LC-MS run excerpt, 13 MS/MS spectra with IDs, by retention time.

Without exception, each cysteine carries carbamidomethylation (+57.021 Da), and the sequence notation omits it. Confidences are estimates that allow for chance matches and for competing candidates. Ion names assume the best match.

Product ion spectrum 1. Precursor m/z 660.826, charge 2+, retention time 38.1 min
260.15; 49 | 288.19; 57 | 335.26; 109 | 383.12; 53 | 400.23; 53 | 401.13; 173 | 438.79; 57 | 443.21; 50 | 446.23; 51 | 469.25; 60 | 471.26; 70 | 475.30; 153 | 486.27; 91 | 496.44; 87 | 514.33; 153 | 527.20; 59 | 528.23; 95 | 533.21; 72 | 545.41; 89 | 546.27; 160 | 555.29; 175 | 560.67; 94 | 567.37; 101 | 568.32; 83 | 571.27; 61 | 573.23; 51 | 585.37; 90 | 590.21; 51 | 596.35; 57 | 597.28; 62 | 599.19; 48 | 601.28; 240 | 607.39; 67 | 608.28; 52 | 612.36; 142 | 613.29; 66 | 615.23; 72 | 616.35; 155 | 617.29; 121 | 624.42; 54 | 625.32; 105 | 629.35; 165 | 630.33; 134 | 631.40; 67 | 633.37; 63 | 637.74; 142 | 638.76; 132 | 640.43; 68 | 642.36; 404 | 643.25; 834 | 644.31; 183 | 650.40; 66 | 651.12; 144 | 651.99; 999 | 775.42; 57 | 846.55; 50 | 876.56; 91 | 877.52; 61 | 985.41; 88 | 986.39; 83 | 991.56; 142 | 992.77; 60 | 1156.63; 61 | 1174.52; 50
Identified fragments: 475.30 [y5], 612.36 [y6 +H], 775.42 [y7 +Y], 876.56 [y8 +T], 438.79 [y8++], 991.56 [y9 +D], 496.44 [y9++], 596.35 [y11++ +TV], 546.27 [b5], 1174.52 [b11], 400.23 [y4-H2O], 528.23 [b5-H2O], 1156.63 [b11-H2O], 651.99 [p-H2O++], 613.29 [y6 M+1], 877.52 [y8 M+1]
Call: ETVDTYHGTAVK
Posterior probability: 0.99
Chemical formula: C57H89N15O21

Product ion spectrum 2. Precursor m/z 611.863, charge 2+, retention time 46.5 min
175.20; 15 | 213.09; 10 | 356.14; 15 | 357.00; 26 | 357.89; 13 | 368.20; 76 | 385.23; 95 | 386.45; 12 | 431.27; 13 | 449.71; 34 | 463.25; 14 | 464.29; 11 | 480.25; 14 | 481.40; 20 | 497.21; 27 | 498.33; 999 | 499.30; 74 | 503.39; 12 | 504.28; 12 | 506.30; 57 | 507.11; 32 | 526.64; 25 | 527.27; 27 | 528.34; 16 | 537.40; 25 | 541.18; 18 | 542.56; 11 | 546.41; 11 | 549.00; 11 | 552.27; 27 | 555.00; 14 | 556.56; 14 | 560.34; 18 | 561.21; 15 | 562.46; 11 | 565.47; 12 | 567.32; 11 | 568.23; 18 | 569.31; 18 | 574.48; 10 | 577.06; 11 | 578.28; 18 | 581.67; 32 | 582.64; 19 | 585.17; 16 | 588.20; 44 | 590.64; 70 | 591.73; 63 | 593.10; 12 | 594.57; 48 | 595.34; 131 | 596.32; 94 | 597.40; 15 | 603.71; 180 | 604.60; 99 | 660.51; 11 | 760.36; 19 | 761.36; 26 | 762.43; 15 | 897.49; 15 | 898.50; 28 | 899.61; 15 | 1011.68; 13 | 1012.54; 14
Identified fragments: 603.71 [p-NH3++]
Call: VIIHTVEGQVK
Posterior probability: 0.90
Chemical formula: C55H95N15O16

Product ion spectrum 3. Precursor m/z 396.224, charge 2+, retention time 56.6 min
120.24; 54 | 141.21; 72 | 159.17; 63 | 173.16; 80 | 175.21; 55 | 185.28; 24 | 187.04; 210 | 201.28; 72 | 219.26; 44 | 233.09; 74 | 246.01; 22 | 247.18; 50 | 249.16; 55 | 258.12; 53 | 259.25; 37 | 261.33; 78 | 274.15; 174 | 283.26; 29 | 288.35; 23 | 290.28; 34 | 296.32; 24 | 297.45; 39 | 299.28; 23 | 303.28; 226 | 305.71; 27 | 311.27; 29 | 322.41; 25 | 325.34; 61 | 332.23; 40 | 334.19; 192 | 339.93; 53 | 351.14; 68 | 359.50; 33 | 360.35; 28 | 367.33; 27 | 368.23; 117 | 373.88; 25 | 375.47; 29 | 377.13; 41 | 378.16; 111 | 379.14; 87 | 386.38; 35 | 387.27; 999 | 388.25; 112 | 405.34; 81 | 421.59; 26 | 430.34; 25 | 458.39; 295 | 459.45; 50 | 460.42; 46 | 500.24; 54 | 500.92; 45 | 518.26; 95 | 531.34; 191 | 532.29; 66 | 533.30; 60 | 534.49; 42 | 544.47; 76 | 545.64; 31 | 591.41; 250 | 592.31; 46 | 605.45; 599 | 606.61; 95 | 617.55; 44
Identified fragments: 175.21 [y1 +R], 274.15 [y2 +V], 458.39 [y4 +AI], 605.45 [y5 +F], 303.28 [y5++], 187.04 [b2 +AD], 334.19 [b3 +F], 405.34 [b4 +A], 518.26 [b5 +I], 500.24 [b5-H2O], 159.17 [a2], 459.45 [y4 M+1], 606.61 [y5 M+1]
Call: ADFAIVR
Posterior probability: 0.99
Chemical formula: C36H58N10O10

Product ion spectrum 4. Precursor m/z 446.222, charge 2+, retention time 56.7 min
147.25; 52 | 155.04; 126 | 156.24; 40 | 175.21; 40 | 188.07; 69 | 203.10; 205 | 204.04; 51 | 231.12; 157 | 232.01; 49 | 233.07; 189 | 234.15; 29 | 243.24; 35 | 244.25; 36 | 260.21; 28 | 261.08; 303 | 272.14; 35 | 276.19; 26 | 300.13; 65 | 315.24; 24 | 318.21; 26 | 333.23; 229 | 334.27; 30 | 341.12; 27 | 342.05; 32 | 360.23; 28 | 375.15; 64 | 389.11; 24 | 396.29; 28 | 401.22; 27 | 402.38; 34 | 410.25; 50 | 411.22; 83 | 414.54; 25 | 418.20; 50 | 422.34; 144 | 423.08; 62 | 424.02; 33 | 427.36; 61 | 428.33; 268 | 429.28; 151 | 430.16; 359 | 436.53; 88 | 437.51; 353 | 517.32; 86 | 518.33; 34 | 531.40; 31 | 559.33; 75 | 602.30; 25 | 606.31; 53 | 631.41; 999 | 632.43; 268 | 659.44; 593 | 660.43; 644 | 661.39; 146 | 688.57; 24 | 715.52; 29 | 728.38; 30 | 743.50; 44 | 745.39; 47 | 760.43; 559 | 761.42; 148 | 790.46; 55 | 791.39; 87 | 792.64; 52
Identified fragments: 147.25 [y1 +K], 333.23 [y2 +W], 517.32 [y4 +AI], 631.41 [y5 +N], 760.43 [y6 +E], 261.08 [b2 +ME], 375.15 [b3 +N], 559.33 [b5 +AI], 745.39 [b6 +W], 315.24 [y2-H2O], 428.33 [y3-H2O], 728.38 [b6-NH3], 233.07 [a2], 418.20 [a4], 437.51 [p-H2O++], 518.33 [y4 M+1], 632.43 [y5 M+1], 761.42 [y6 M+1]
Call: MENAIWK
Posterior probability: 0.95
Chemical formula: C40H62N10O11S

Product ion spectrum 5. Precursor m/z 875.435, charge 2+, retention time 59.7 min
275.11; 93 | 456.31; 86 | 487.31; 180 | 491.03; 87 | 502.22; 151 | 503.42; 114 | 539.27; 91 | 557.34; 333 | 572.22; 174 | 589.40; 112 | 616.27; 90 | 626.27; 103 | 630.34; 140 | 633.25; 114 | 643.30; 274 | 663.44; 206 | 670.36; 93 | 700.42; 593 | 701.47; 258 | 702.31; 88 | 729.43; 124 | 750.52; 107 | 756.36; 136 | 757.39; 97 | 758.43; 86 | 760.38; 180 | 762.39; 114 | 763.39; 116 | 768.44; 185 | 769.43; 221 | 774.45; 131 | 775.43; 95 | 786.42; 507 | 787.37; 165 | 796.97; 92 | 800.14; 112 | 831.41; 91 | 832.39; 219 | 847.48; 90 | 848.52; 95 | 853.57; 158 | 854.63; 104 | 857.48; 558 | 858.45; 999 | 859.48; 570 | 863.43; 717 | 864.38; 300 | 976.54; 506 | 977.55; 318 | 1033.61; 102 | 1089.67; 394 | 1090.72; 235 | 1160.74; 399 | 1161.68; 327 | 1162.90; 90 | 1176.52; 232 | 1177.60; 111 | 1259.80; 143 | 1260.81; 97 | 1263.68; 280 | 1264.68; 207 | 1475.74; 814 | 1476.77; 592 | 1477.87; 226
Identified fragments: 275.11 [y2 +QK], 487.31 [y4 +PD], 700.42 [y6 +GR], 863.43 [y7 +Y], 976.54 [y8 +L], 1089.67 [y9 +L], 1160.74 [y10 +A], 1259.80 [y11 +V], 630.34 [y11++], 774.45 [b8], 1263.68 [b12], 1475.74 [b14 +PD], 626.27 [y5-NH3], 572.22 [b6-H2O], 756.36 [b8-H2O], 633.25 [a7], 643.30 [b7-H2O or y5], 701.47 [y6 M+1], 864.38 [y7 M+1], 977.55 [y8 M+1], 1090.72 [y9 M+1], 1161.68 [y10 M+1], 1260.81 [y11 M+1], 1264.68 [b12 M+1], 1476.77 [b14 M+1]
Call: SAGCDVALLYGRPDQK
Posterior probability: 0.99
Chemical formula: C74H120N22O25S

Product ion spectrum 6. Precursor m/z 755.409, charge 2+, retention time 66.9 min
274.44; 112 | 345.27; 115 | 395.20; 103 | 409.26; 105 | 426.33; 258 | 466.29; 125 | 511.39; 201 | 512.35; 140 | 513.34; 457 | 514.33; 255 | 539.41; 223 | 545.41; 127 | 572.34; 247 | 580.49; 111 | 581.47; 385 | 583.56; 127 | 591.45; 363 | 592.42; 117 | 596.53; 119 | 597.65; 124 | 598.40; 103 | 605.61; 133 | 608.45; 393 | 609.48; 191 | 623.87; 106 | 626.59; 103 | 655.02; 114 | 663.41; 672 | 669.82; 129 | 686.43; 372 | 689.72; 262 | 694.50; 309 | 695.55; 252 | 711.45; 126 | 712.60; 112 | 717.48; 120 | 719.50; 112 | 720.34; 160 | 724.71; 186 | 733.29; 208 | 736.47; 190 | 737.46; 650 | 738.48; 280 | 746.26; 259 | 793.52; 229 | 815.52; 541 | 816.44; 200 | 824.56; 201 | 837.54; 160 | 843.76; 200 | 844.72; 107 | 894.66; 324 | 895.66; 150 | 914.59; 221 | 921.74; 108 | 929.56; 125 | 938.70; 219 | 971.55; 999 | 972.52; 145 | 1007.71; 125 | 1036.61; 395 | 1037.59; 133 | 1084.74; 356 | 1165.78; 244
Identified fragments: 572.34 [y5], 686.43 [y6 +N], 815.52 [y7 +E], 914.59 [y8 +V], 971.55 [y9 +G], 1084.74 [y10 +L], 663.41 [y12++ +LQ], 426.33 [b4], 539.41 [b5 +L], 596.53 [b6 +G], 824.56 [b8 +VE], 938.70 [b9 +N], 409.26 [b4-NH3], 511.39 [a5], 1007.71 [a10], 816.44 [y7 M+1], 972.52 [y9 M+1]
Call: IALQLGVENPAQEK
Posterior probability: 0.90
Chemical formula: C66H112N18O22

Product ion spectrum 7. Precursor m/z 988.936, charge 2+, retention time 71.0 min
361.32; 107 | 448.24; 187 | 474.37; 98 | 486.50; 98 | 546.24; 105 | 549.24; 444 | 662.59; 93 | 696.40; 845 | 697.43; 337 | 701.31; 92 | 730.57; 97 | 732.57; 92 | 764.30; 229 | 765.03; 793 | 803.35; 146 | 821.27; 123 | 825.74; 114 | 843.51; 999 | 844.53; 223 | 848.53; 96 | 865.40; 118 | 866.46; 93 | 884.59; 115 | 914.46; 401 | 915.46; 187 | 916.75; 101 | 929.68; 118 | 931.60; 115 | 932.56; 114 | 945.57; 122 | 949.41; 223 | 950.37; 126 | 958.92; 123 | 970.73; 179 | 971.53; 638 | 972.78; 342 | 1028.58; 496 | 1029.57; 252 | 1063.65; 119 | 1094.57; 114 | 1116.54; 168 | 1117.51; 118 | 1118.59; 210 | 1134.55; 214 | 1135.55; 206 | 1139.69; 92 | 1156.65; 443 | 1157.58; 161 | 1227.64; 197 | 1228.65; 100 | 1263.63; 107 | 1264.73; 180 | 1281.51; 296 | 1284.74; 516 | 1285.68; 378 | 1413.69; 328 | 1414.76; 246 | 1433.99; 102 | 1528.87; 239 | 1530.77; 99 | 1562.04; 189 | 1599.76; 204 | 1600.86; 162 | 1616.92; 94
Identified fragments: 361.32 [y3 +GER], 448.24 [y4 +S], 549.24 [y5 +T], 696.40 [y6 +F], 843.51 [y7 +F], 914.46 [y8 +A], 1028.58 [y9 +N], 1156.65 [y10 +Q], 1227.64 [y11 +A], 1284.74 [y12 +G], 1413.69 [y13 +E], 1599.76 [y15 +GE], 821.27 [b8], 949.41 [b9 +Q], 1134.55 [b11 +NA], 1281.51 [b12 +F], 546.24 [b5-H2O], 803.35 [b8-H2O], 1116.54 [b11-H2O], 1263.63 [b12-H2O], 697.43 [y6 M+1], 844.53 [y7 M+1], 915.46 [y8 M+1], 950.37 [b9 M+1], 1029.57 [y9 M+1], 1157.58 [y10 M+1], 1228.65 [y11 M+1], 1285.68 [y12 M+1], 1414.76 [y13 M+1], 1600.86 [y15 M+1]
Call: TFEGEEGAQNAFFTSGER
Posterior probability: 0.99
Chemical formula: C85H121N23O32

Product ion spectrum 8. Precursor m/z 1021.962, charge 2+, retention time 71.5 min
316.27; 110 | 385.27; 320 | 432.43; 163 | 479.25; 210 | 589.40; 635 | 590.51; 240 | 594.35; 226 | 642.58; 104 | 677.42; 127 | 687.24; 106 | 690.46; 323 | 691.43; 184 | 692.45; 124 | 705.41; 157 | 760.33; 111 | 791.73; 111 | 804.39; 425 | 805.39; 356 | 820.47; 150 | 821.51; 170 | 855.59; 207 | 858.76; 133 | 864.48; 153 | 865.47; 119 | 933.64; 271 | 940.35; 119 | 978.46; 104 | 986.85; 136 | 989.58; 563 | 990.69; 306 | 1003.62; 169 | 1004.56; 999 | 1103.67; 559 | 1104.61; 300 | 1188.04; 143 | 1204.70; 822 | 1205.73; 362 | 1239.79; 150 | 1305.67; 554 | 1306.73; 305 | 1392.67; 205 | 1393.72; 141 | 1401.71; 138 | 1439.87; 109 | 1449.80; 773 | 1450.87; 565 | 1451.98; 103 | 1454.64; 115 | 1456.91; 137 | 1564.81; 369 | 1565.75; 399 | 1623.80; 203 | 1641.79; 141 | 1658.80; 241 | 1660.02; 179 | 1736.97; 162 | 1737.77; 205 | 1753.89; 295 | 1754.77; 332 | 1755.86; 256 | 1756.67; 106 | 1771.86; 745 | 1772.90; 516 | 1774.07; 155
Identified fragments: 385.27 [y3 +IPR], 589.40 [y5 +GF], 690.46 [y6 +T], 804.39 [y7 +N], 989.58 [y9 +GQ], 1103.67 [y10 +N], 1204.70 [y11 +T], 1305.67 [y12 +T], 1392.67 [y13 +S], 1449.80 [y14 +G], 1564.81 [y15 +D], 864.48 [y16++ +Y], 316.27 [b2 +WE], 479.25 [b3 +Y], 594.35 [b4 +D], 940.35 [b8], 1454.64 [b13], 1658.80 [b15 +GF], 1771.86 [b16 +I], 855.59 [y16-H2O++], 821.51 [b7-H2O], 1641.79 [b15-NH3], 1753.89 [b16-H2O], 590.51 [y5 M+1], 691.43 [y6 M+1], 990.69 [y9 M+1], 1104.61 [y10 M+1], 1205.73 [y11 M+1], 1306.73 [y12 M+1], 1393.72 [y13 M+1], 1450.87 [y14 M+1], 1565.75 [y15 M+1], 1754.77 [b16-H2O M+1], 1772.90 [b16 M+1]
Call: WEYDGSTTNGQNTGFIPR
Posterior probability: 0.99
Chemical formula: C89H127N25O31

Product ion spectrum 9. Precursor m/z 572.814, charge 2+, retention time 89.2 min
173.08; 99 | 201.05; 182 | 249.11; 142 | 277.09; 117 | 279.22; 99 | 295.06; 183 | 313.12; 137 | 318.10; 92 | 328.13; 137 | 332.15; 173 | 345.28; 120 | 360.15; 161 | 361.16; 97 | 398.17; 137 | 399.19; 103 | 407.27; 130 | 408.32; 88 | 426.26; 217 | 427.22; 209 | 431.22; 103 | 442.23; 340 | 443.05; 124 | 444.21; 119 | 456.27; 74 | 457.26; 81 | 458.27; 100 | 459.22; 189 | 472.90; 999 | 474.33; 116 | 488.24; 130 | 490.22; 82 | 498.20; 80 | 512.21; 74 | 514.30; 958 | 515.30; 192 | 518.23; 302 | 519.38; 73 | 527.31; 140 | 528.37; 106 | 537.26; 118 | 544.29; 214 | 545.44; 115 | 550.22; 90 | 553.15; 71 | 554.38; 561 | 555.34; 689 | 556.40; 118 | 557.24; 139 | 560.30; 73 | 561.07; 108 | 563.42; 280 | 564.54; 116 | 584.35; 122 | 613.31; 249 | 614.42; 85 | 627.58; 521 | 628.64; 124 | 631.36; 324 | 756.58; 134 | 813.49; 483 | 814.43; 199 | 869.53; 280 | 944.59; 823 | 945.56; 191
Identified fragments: 514.30 [y4], 627.58 [y5 +L], 813.49 [y6 +W], 407.27 [y6++], 944.59 [y7 +M], 472.90 [y7++], 201.05 [b2 +TV], 332.15 [b3 +M], 518.23 [b4 +W], 631.36 [b5 +L], 613.31 [b5-H2O], 173.08 [a2], 515.30 [y4 M+1], 519.38 [b4 M+1], 614.42 [b5-H2O M+1], 628.64 [y5 M+1], 814.43 [y6 M+1], 945.56 [y7 M+1]
Call: TVMWLPELR
Posterior probability: 0.99
Chemical formula: C53H85N13O13S

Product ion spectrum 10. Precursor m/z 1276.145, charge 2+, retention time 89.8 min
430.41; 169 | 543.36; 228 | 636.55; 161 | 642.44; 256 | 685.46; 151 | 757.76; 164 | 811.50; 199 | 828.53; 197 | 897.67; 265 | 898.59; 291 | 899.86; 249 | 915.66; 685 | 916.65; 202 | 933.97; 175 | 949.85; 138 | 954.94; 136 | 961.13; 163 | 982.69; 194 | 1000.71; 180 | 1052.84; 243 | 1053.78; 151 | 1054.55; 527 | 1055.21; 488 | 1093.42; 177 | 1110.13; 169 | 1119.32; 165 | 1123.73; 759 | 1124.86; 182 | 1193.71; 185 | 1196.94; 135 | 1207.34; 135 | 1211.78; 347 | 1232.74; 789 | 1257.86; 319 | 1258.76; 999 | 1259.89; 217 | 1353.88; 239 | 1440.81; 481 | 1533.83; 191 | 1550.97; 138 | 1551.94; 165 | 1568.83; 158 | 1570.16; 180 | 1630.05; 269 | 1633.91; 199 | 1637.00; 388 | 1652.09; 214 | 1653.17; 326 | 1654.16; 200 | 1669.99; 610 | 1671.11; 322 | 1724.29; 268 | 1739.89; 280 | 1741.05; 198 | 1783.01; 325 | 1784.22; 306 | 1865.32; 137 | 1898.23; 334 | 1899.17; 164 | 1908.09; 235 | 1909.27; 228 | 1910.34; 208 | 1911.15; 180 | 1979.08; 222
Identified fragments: 430.41 [y4], 543.36 [y5 +I], 642.44 [y6 +V], 828.53 [y7 +W], 915.66 [y8 +S], 1052.84 [y9 +H], 1123.73 [y10 +A], 1353.88 [y12 +DD], 1440.81 [y13 +S], 1568.83 [y14 +Q], 1669.99 [y15 +T], 1783.01 [y16 +L], 1898.23 [y17 +D], 949.85 [y17++], 1054.55 [y19++ +PI], 1119.32 [y20++ +E], 1637.00 [b16], 897.67 [y8-H2O], 898.59 [y8-NH3], 1550.97 [y14-H2O], 1551.94 [y14-NH3], 636.55 [b7-H2O], 916.65 [y8 M+1], 1053.78 [y9 M+1], 1124.86 [y10 M+1], 1671.11 [y15 M+1], 1899.17 [y17 M+1]
Call: GTVGEPIDLTQSDDAHSWVIAIAR
Posterior probability: 0.99
Chemical formula: C111H175N31O38

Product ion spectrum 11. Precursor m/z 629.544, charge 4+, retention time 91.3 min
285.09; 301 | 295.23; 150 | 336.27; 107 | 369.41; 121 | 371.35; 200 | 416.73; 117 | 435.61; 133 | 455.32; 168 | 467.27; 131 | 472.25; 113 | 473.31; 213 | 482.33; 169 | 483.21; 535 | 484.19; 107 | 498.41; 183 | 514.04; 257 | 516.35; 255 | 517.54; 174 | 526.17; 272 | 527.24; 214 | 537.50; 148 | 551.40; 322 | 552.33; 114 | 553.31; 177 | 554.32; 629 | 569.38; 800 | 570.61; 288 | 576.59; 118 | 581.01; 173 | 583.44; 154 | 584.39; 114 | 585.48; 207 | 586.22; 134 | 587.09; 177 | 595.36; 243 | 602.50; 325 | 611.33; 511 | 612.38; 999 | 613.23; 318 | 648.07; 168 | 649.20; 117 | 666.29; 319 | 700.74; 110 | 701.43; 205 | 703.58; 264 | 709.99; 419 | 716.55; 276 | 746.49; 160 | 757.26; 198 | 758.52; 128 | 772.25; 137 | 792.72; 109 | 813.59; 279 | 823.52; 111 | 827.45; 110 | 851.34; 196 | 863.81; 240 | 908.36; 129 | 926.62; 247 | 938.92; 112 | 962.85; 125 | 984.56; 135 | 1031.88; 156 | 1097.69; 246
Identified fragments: 371.35 [y3 +PVR], 569.38 [y5 +PT], 716.55 [y6 +F], 709.99 [y14++], 666.29 [b6], 813.59 [b7 +F], 926.62 [b8 +L], 1097.69 [b10 +GN], 772.25 [b15++]
Call: DDGNTYFLGNPGSGFAGEFPTPVR
Posterior probability: 0.90
Chemical formula: C113H159N29O37

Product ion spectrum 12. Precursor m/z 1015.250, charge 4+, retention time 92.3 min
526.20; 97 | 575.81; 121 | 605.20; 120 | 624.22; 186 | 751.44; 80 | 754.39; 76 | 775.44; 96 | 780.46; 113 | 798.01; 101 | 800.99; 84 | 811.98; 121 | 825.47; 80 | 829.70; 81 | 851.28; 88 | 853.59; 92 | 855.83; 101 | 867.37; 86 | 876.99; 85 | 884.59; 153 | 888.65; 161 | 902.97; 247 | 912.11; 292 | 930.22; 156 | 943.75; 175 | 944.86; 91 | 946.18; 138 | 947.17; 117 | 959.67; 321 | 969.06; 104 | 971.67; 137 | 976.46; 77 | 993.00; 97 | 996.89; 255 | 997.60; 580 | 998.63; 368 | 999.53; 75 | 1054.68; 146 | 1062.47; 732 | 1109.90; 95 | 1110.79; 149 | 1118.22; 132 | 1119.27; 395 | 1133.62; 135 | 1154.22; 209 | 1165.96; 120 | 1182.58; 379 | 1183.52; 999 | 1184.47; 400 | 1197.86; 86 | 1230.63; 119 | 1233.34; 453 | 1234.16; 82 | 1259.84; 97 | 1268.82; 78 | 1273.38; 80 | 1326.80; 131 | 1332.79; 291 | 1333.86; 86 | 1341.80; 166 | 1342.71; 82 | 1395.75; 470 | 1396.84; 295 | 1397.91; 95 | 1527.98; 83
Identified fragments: 624.22 [y6], 867.37 [y8 +QD], 1230.63 [y11 +TYV], 946.18 [y17++], 1062.47 [y19++ +MT], 1154.22 [y21++ +AI], 1233.34 [y23++ +TG], 1054.68 [b10], 1183.52 [b11 +E], 1395.75 [b13 +PD], 912.11 [b18++], 780.46 [b7-H2O], 1182.58 [y22++ or b23++], 1184.47 [b11 M+1], 1396.84 [b13 M+1]
Call: FDTLAIHAGQEPDPTTGAIMTPVYLTSTYVQDGPGEHK
Posterior probability: 0.90
Chemical formula: C180H273N45O60S

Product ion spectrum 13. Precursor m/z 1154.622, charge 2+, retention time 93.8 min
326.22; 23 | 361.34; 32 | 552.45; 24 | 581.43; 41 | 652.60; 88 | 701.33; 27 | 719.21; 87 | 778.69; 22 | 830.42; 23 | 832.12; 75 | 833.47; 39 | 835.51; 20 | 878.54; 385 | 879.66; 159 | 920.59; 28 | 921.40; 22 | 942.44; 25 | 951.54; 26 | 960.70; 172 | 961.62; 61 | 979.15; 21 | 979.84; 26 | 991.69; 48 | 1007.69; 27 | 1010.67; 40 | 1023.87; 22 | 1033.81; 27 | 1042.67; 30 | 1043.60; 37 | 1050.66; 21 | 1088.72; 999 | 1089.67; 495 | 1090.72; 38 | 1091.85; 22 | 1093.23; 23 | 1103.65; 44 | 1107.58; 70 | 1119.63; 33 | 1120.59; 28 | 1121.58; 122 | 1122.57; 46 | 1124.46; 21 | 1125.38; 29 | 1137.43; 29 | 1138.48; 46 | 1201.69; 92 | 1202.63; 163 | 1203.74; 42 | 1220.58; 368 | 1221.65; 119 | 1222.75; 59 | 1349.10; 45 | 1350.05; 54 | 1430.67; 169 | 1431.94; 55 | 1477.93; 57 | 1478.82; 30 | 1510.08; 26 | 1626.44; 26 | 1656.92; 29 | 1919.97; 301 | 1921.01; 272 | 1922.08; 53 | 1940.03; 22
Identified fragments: 581.43 [y5], 652.60 [y6 +A], 878.54 [y8 +PE], 991.69 [y9 +L], 1088.72 [y10 +P], 1201.69 [y11 +I], 1477.93 [y13 +EF], 1919.97 [y17], 1107.58 [b10], 1220.58 [b11 +I], 1430.67 [b13 +PL], 1656.92 [b15 +PE], 942.44 [b9-H2O], 1202.63 [b11-H2O], 361.34 [a4], 960.70 [y17++ or b9], 879.66 [y8 M+1], 1089.67 [y10 M+1], 1203.74 [b11-H2O M+1], 1221.65 [b11 M+1], 1478.82 [y13 M+1], 1921.01 [y17 M+1]
Call: FAAVPDETEFIPLPEAPLPVR
Posterior probability: 0.90
Chemical formula: C109H166N24O31

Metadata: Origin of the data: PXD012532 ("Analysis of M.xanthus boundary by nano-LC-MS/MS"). Sample species: Myxococcus xanthus DK 1622. Proteomics of Myxococcus xanthus colony boundaries formed between wild-type DK1622 and the incompatible immunity mutant ΔMXAN_0049 on agar plates. Cells from the boundary zone are compared with cells from non-boundary interaction zones (DK1622 against DK1622 and ΔMXAN_0049 against ΔMXAN_0049), with three biological replicates each. Sample conditions: strain: DK1622; material: colony cells from interaction zone; medium: CTT agar (1.5%); pairing: wild type with wild type (non-boundary); genotype: wild type. Peptides were generated by digestion with trypsin. Instrument: LTQ Orbitrap Velos, CID. Low-resolution MS/MS; allow 0.5 m/z on fragment masses.